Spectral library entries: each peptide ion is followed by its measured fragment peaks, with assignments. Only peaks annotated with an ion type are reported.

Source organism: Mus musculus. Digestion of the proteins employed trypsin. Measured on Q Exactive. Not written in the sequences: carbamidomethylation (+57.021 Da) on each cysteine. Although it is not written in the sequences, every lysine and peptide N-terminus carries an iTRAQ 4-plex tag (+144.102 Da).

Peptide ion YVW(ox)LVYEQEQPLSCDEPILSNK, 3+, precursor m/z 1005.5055
• 101.07 / 15 [imm(Q)]
• 136.08 / 60 [imm(Y)]
• 145.11 / 69 [tag ion]
• 159.09 / 20 [imm(W)]
• 183.15 / 57 [int. PL-CO]
• 211.14 / 29 [int. PL]
• 240.10 / 25 [int. EQ-H2O]
• 258.11 / 20 [int. EQ]
• 291.21 / 90 [y1]
• 293.11 / 13 [int. YE]
• 298.18 / 15 [int. PLS]
• 308.17 / 46 [b1]
• 405.26 / 37 [y2]
• 407.24 / 37 [b2]
• 492.29 / 68 [y3]
• 573.23 / 13 [int. PLSCD]
• 605.38 / 69 [y4]
• 609.32 / 100 [b3]
• 694.40 / 17 [a4]
• 722.40 / 92 [b4]
• 815.51 / 60 [y6]
• 821.47 / 58 [b5]
• 926.54 / 15 [y7-H2O]
• 944.55 / 13 [y7]
• 1306.64 / 13 [y10]
ID confidence: 0.90

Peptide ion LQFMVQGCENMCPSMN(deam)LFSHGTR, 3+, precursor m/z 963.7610
• 101.07 / 5 [imm(Q)]
• 104.05 / 9 [imm(M)]
• 110.07 / 12 [imm(H)]
• 120.08 / 5 [imm(F)]
• 133.04 / 19 [imm(C(cam))]
• 145.11 / 13 [tag ion]
• 157.10 / 6 [int. PS-CO]
• 158.09 / 4 [y1-NH3]
• 167.08 / 4 [int. PS-H2O]
• 175.12 / 14 [y1]
• 185.09 / 7 [int. PS]
• 186.09 / 5 [int. QG]
• 195.09 / 7 [int. HG]
• 218.06 / 12 [int. GC]
• 225.10 / 8 [int. SH]
• 226.08 / 5 [int. EN-H2O]
• 228.13 / 6 [int. VQ]
• 230.20 / 4 [a1]
• 244.09 / 5 [int. EN]
• 246.09 / 4 [int. NM]
• 258.19 / 13 [b1]
• 276.13 / 4 [int. QF]
• 290.08 / 9 [int. CE]
• 329.09 / 11 [int. GCE-H2O]
• 333.19 / 16 [y3]
• 345.12 / 5 [int. CPS]
• 347.10 / 4 [int. GCE]
• 386.25 / 36 [b2]
• 404.12 / 6 [int. CEN]
• 407.17 / 4 [int. QFM]
• 431.16 / 4 [int. PSMN(deam)]
• 453.22 / 7 [y4-NH3]
• 470.25 / 15 [y4]
• 505.33 / 24 [a3]
• 533.32 / 100 [b3]
• 540.25 / 5 [y5-NH3]
• 557.28 / 21 [y5]
• 636.37 / 24 [a4]
• 664.36 / 90 [b4]
• 704.35 / 20 [y6]
• 735.43 / 6 [a5]
• 763.43 / 54 [b5]
• 799.42 / 4 [y7-H2O]
• 800.41 / 5 [y7-NH3]
• 817.43 / 70 [y7]
• 891.49 / 21 [b6]
• 914.45 / 5 [y8-H2O]
• 915.43 / 7 [y8-NH3]
• 931.48 / 7 [b7-NH3]
• 932.46 / 26 [y8]
• 948.51 / 9 [b7]
• 1063.50 / 8 [y9]
• 1150.53 / 9 [y10]
• 1229.57 / 7 [y11-H2O]
• 1247.59 / 35 [y11]
• 1407.62 / 6 [y12]
ID confidence: 0.99

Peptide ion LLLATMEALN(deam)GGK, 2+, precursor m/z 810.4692
• 145.11 / 37 [tag ion]
• 230.20 / 12 [a1]
• 258.19 / 38 [b1]
• 291.21 / 45 [y1]
• 343.28 / 4 [a2]
• 348.24 / 16 [y2]
• 371.28 / 42 [b2]
• 405.26 / 100 [y3]
• 433.17 / 5 [int. ATME]
• 456.37 / 14 [a3]
• 484.36 / 34 [b3]
• 520.28 / 24 [y4]
• 555.40 / 15 [b4]
• 633.37 / 16 [y5]
• 638.44 / 13 [b5-H2O]
• 656.45 / 6 [b5]
• 704.41 / 21 [y6]
• 815.44 / 5 [y7-H2O]
• 833.45 / 10 [y7]
• 964.49 / 11 [y8]
• 1065.54 / 19 [y9]
• 1118.56 / 5 [y10-H2O]
• 1136.57 / 14 [y10]
• 1249.66 / 7 [y11]
ID confidence: 0.99

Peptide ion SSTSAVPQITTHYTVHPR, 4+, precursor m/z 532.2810
• 110.07 / 56 [imm(H)]
• 136.08 / 22 [imm(Y)]
• 145.11 / 54 [tag ion]
• 175.12 / 55 [y1]
• 272.17 / 40 [y2]
• 409.23 / 23 [y3]
• 420.22 / 16 [b3]
• 455.24 / 21 [y7++]
• 489.24 / 65 [b4-H2O]
• 507.25 / 43 [b4]
• 508.30 / 18 [y4]
• 550.30 / 14 [a5]
• 560.28 / 100 [b5-H2O]
• 578.29 / 90 [b5]
• 609.35 / 48 [y5]
• 668.35 / 17 [y11-NH3++]
• 677.36 / 21 [b6]
• 725.38 / 18 [y12++]
• 772.41 / 70 [y6]
• 909.47 / 34 [y7]
• 1010.52 / 24 [y8]
• 1111.56 / 41 [y9]
• 1224.65 / 20 [y10]
ID confidence: 0.99

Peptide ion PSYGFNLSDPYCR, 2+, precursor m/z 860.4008
• 133.04 / 2 [imm(C(cam))]
• 136.08 / 7 [imm(Y)]
• 145.11 / 5 [tag ion]
• 158.09 / 3 [y1-NH3]
• 175.12 / 11 [y1]
• 221.09 / 1 [int. YG]
• 228.13 / 3 [int. NL]
• 233.13 / 5 [int. PY-CO]
• 242.16 / 2 [b1]
• 261.12 / 4 [int. PY]
• 301.20 / 4 [a2]
• 318.12 / 10 [y2-NH3]
• 324.10 / 2 [int. YC]
• 329.19 / 6 [b2]
• 335.15 / 3 [y2]
• 421.15 / 4 [int. PYC]
• 464.26 / 8 [a3]
• 481.18 / 3 [y3-NH3]
• 492.26 / 5 [b3]
• 549.28 / 5 [b4]
• 577.26 / 1 [y9-H2O++]
• 578.24 / 12 [y4-NH3]
• 595.27 / 100 [y4]
• 668.35 / 4 [a5]
• 696.35 / 4 [b5]
• 782.40 / 1 [a6]
• 810.39 / 9 [b6]
• 895.48 / 1 [a7]
• 923.47 / 3 [b7]
• 992.50 / 1 [b8-H2O]
• 1010.50 / 1 [b8]
• 1107.52 / 2 [b9-H2O]
• 1108.51 / 2 [b9-NH3]
• 1125.53 / 10 [b9]
• 1228.54 / 2 [y10]
ID confidence: 0.99

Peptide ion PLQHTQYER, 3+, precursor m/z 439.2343
• 101.07 / 9 [imm(Q)]
• 110.07 / 100 [imm(H)]
• 136.08 / 16 [imm(Y)]
• 145.11 / 41 [tag ion]
• 158.09 / 12 [y1-NH3]
• 175.12 / 63 [y1]
• 304.16 / 8 [y2]
• 327.25 / 13 [a2]
• 355.25 / 22 [b2]
• 408.19 / 8 [y6-H2O++]
• 455.31 / 22 [a3]
• 467.23 / 27 [y3]
• 483.30 / 59 [b3]
• 578.26 / 17 [y4-NH3]
• 595.28 / 23 [y4]
• 696.33 / 38 [y5]
• 815.38 / 10 [y6-H2O]
• 833.39 / 14 [y6]
ID confidence: 0.99